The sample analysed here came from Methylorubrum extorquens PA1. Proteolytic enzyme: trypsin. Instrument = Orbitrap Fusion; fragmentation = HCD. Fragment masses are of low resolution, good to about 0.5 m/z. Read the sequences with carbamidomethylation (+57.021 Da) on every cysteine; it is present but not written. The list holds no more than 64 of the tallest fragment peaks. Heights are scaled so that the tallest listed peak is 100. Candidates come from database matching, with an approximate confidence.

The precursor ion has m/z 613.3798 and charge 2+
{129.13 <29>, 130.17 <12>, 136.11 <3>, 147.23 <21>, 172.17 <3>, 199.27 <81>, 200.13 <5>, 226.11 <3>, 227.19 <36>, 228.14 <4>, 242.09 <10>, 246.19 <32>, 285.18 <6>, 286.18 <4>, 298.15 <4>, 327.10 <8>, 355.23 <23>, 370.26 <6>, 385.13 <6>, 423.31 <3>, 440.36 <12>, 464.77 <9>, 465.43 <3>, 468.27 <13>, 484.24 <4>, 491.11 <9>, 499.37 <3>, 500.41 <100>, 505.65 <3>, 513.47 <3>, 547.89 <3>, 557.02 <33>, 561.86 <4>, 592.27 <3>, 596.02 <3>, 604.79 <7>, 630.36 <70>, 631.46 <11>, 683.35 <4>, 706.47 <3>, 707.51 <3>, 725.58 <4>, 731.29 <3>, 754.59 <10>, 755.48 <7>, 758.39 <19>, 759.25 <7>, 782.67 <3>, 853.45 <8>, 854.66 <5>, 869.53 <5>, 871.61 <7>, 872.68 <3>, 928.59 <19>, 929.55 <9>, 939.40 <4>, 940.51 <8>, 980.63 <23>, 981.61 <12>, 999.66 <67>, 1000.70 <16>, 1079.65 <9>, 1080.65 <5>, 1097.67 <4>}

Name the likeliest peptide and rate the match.
LIAGLKPGTEVK - 99%

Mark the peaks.
mz,ion
147.23,y1
246.19,y2
630.36,y6
758.39,y7
871.61,y8
928.59,y9
464.77,y9^2
999.66,y10
500.41,y10^2
557.02,y11^2
227.19,b2
298.15,b3
355.23,b4
468.27,b5
980.63,b10
1079.65,b11
129.13,y1-18
853.45,y8-18
199.27,a2
440.36,a5
631.46,y6+i
759.25,y7+i
872.68,y8+i
929.55,y9+i
1000.70,y10+i
1080.65,b11+i